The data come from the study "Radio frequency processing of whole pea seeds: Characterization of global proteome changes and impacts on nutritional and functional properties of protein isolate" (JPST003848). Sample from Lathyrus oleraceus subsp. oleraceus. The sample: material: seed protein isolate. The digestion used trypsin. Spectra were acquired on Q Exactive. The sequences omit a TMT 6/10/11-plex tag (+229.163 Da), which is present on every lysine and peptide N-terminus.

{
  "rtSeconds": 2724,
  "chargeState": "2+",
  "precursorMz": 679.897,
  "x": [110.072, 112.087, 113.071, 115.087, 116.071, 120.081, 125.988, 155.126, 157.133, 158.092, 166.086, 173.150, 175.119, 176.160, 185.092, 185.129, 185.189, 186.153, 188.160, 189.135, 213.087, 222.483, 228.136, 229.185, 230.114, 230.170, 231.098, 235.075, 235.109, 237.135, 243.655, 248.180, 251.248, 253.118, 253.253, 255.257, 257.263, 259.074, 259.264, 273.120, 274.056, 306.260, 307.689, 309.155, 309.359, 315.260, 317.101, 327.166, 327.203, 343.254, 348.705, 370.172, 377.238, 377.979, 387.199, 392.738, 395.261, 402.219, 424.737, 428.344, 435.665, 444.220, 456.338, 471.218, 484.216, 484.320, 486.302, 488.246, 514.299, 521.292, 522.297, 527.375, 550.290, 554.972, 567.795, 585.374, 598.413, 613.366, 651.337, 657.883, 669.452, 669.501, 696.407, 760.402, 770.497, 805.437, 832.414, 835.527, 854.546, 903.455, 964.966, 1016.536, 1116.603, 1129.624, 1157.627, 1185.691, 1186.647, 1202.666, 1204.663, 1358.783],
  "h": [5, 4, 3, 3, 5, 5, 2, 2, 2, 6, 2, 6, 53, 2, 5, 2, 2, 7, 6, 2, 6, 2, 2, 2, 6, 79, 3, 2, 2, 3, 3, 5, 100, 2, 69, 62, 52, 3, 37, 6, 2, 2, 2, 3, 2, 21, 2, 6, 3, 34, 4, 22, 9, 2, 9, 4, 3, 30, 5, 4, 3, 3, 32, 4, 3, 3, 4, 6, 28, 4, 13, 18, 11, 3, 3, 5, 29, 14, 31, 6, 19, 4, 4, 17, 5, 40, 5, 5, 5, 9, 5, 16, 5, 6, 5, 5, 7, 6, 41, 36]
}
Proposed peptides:
#1 LLAAATTTPDR (prob. 99%)
Backbone bonds with an ion: 9 of 10 | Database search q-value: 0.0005 | Neutral mass: 1357.779 Da | Order not fixed by the main ion series: P9-D10
Peak labels:
230.170  cleaved tag
175.119  y1
1358.783  precursor
343.254  b1
456.338  b2
598.413  b4
370.172  y3-NH3
315.260  a1
669.452  b5
527.375  b3
1016.536  y10
903.455  y9
387.199  y3
158.092  y1-NH3
273.120  y2-NH3
488.246  y4
770.497  b6
832.414  y8
112.087  Imm-R-NH3
471.218  y4-NH3
428.344  a2
327.203  internal LAAA